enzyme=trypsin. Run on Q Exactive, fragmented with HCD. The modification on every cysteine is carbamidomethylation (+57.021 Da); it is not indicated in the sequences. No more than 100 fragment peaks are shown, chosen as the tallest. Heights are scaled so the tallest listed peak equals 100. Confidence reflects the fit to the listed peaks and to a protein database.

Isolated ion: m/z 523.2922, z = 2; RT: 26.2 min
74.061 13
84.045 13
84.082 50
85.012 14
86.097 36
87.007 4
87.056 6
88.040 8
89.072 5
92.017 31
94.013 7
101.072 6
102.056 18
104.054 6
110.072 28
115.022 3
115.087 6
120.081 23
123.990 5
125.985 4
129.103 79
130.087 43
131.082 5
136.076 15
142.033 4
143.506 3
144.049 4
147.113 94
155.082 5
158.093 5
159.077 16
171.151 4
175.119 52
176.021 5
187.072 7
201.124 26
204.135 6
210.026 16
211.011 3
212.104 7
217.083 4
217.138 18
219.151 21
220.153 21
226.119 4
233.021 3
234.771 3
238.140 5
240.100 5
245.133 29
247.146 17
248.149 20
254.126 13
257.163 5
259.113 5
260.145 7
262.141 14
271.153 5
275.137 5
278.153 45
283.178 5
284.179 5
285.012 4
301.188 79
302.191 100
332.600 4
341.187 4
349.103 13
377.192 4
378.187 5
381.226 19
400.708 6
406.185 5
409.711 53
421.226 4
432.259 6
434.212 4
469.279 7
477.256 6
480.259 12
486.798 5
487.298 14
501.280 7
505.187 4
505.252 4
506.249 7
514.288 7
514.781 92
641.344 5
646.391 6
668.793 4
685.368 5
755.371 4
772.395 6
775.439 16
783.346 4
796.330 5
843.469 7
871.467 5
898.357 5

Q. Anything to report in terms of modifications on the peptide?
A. No modifications to list.

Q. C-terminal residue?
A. Arginine, written R.

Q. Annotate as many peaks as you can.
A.
ion	m/z
y(1)	175.12
y(4)	432.26
y(6)	646.39
y(7)	775.44
b(2)	271.15
b(6)	685.37
b(7)	772.40
b(8)	871.47
y(1)-NH3	158.09
y(2)-NH3	257.16
b(2)-NH3	254.13
b(7)-NH3	755.37
b(7)-NH3 2+	378.19
a(1)	87.06
a(8)	843.47
p-H2O 2+	514.29
p-NH3 2+	514.78
imm(T)	74.06
imm(E-H2O)	84.05
imm(L/I)	86.10
imm(E)	102.06

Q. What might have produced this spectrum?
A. NRETIASVR [0.98]